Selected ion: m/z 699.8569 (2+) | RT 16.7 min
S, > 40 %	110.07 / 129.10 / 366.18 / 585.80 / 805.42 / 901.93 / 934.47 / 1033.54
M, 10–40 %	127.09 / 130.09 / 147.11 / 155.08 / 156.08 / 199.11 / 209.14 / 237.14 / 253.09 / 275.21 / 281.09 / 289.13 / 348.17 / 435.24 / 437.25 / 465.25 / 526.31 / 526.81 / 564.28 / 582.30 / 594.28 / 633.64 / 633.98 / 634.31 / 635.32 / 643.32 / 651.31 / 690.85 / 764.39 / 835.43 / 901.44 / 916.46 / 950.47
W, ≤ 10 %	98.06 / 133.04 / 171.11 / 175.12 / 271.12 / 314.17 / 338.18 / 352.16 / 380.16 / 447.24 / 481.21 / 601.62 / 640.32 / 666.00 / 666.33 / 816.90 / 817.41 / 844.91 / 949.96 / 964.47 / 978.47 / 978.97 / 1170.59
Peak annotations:
- 110.07: Imm-H
- 129.10: y1-H2O
- 130.09: y1-NH3
- 133.04: Imm-C(cam)
- 147.11: y1
- 171.11: internal GL
- 209.14: internal HV-CO
- 237.14: internal HV
- 253.09: internal DH
- 275.21: y2
- 289.13: internal C[+57.0215]K
- 314.17: internal LAE
- 338.18: a3
- 348.17: b3-H2O
- 352.16: internal DHV
- 366.18: b3
- 435.24: y3
- 437.25: a4
- 447.24: b4-H2O
- 465.25: b4
- 481.21: internal DHVE
- 564.28: y4
- 585.80: y10^2
- 594.28: b5
- 634.31: y11-H2O^2
- 635.32: y5
- 643.32: y11^2
- 651.31: b6
- 690.85: precursor-H2O^2
- 764.39: b7
- 805.42: y7
- 817.41: b8-H2O
- 835.43: b8
- 916.46: y8-H2O
- 934.47: y8
- 964.47: b9
- 1033.54: y9
- 1170.59: y10
Putative peptide: IDHVEGLAEC[+57.0215]KK (prob. 0.99)
Chemical formula: C59H99N17O20S
Monoisotopic mass: 1397.6973 Da
Precursor error: +1.4 ppm
Intensity explained: 72%
Bonds covered: 11 of 11
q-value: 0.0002
From protein: 4Fe-4S binding domain protein (ANACAC_03651, B0MJ46)
Residues: 425-436
Species: Anaerostipes caccae

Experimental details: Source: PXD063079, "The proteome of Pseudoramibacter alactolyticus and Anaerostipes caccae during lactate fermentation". The study covers Anaerostipes caccae and Pseudoramibacter alactolyticus. Cleavage enzyme: trypsin. Instrument used: Q Exactive. Fragmentation used: HCD.